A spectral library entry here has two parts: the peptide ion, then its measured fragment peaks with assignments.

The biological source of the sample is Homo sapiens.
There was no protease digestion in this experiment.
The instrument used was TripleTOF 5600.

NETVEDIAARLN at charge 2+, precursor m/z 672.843
- 901.4770:999 (y8)
- 1101.5800:487 (y10)
- 1101.6040:463
- 327.1280:460 (b3-H2O)
- 772.4280:430 (y7)
- 1000.5600:424
- 244.0910:416 (b2)
- 544.3200:411 (y5)
- 1000.5380:410 (y9)
- 657.4110:372 (y6)
- 1101.6270:328
- 884.4470:206 (y8-NH3)
- 216.0940:189 (a2)
- 473.2800:179 (y4)
- 226.0790:172 (b2-H2O)
- 426.2010:153 (b4-H2O)
- 884.4680:146
- 755.4180:144
- 345.1450:116 (b3)
- 527.2890:110 (y5-NH3)
- 1326.6801:108
- 426.1890:108
- 345.1330:104
- 1099.5490:101
- 983.5080:100 (y9-NH3)
- 402.2430:91 (y3)
- 640.3860:86
- 883.4780:85
- 199.0700:82
- 527.3070:81
- 1084.5820:78 (y10-H2O 13C)
- 883.4570:77 (y8-H2O)
- 173.1250:73 (int TV-CO)
- 1083.5790:73 (y10-H2O)
- 453.1180:72
- 201.1200:70 (int TV)
- 1099.5300:69 (b10)
- 1000.6050:68
- 755.3970:67 (y7-NH3)
- 983.5250:66
- 656.3330:61
- 246.1400:59 (y2)
- 983.5490:56
- 312.1520:56
- 1084.6030:54
- 640.3560:54
- 550.2720:53 (b10++)
- 1084.5520:52 (y10-NH3)
- 282.1510:52
- 310.0950:52
- 1240.6370:51
- 1212.6240:50 (b11)
- 444.2050:50 (b4)
- 640.3710:50 (y6-NH3)
- 1083.5620:49
- 640.4030:48
- 456.2660:47 (y4-NH3)
- 340.1530:46
- 412.2570:44
- 395.2390:43
- 1240.6060:43
- 722.3380:42
- 869.4100:40
- 102.0540:39 (immonium E)
Confidence: 99%